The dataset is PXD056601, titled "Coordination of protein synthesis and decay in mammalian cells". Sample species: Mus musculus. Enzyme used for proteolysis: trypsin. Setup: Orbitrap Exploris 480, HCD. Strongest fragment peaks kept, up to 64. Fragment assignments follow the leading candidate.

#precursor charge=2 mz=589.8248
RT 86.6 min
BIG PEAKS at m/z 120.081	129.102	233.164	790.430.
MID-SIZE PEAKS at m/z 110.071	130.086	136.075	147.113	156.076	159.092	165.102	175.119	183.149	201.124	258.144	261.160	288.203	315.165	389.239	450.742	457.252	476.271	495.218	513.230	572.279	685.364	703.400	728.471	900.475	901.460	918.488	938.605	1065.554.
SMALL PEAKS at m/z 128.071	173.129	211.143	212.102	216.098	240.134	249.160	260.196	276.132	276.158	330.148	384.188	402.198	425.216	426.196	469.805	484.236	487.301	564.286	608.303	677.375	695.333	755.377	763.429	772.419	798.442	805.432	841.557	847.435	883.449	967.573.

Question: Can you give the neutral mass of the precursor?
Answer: Neutral mass = 2 × (m/z − 1.00728) = 1177.635 Da.

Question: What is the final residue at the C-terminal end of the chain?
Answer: That is lysine (K).

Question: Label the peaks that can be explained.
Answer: 120.081 Imm-F | 233.164 a(2)+ | 790.430 y(7)+ | 129.102 y(1)-H2O+ | 901.460 y(8)-NH3+ | 918.488 y(8)+ | 147.113 y(1)+ | 130.086 y(1)-NH3+ | 476.271 y(4)+ | 703.400 y(6)+ | 261.160 b(2)+ | 450.742 y(8)-H2O++ | 258.144 y(2)-H2O+ | 900.475 y(8)-H2O+ | 1065.554 y(9)+ | 685.364 b(6)-H2O+ | 389.239 y(3)+ | 315.165 int. SLN | 201.124 int. SL | 276.132 int. FQ | 276.158 y(2)+ | 173.129 int. SL-CO | 402.198 int. SLNS | 772.419 y(7)-H2O+ | 216.098 int. QS

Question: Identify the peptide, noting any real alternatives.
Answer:
1) LFQSLNSLEK 0.99

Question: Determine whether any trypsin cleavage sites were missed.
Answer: None.

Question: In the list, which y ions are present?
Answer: y1, y2, y3, y4, y6, y7, y8 and y9.